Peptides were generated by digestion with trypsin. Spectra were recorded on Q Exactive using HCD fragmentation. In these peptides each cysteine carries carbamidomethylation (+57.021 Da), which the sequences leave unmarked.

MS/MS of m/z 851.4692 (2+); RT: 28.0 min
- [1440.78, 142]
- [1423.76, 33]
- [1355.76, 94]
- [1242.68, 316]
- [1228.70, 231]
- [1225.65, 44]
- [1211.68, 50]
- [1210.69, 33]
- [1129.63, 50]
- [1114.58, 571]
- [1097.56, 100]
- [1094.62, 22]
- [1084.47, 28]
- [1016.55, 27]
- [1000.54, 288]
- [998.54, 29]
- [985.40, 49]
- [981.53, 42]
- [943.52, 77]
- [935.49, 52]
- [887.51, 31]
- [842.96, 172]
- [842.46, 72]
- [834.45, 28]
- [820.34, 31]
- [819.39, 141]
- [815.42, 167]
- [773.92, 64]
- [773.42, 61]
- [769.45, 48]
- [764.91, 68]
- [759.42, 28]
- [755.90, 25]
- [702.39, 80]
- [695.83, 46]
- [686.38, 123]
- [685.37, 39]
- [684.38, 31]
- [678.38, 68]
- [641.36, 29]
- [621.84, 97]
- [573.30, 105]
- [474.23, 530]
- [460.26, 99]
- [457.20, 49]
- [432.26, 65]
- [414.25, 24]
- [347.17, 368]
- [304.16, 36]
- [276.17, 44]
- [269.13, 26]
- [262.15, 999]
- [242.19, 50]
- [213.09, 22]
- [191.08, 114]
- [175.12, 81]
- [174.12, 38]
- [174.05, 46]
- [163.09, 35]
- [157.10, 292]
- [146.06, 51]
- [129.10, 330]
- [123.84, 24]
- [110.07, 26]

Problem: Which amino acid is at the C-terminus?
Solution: The residue is arginine (R).

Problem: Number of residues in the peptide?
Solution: The peptide has 15 residues.

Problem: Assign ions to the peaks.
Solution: y1 = 175.12, y2 = 262.15, y4 = 474.23, y5 = 573.30, y6 = 686.38, y7 = 815.42, y8 = 943.52, y9 = 1000.54, y10 = 1114.58, y11 = 1242.68, y11(2+) = 621.84, y12 = 1355.76, y12(2+) = 678.38, y13(2+) = 773.42, b2 = 157.10, b3 = 347.17, b4 = 460.26, b6 = 702.39, b7 = 759.42, b8 = 887.51, b9 = 1016.55, b10 = 1129.63, b11 = 1228.70, b13 = 1440.78, y4-NH3 = 457.20, y10-NH3 = 1097.56, y11-NH3 = 1225.65, y13-NH3(2+) = 764.91, b6-H2O = 684.38, b6-NH3 = 685.37, b9-H2O = 998.54, b11-H2O = 1210.69, b11-NH3 = 1211.68, b13-NH3 = 1423.76, b14-NH3(2+) = 755.90, a2 = 129.10, a4 = 432.26, p-H2O(2+) = 842.46, p-NH3(2+) = 842.96, int. PD = 213.09, int. LK = 242.19, int. W(kyn)L-CO = 276.17, int. W(kyn)L = 304.16, y13(2+) isotope = 773.92

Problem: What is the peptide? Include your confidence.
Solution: GVW(kyn)LKNGKELVPDSR - very likely, 90%

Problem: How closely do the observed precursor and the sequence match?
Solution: The m/z calculates to 851.4678, so the error is +1.7 ppm.

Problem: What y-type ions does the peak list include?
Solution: y1, y2, y4, y5, y6, y7, y8, y9, y10, y11, y12 and y13.

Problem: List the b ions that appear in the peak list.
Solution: b2, b3, b4, b6, b7, b8, b9, b10, b11 and b13.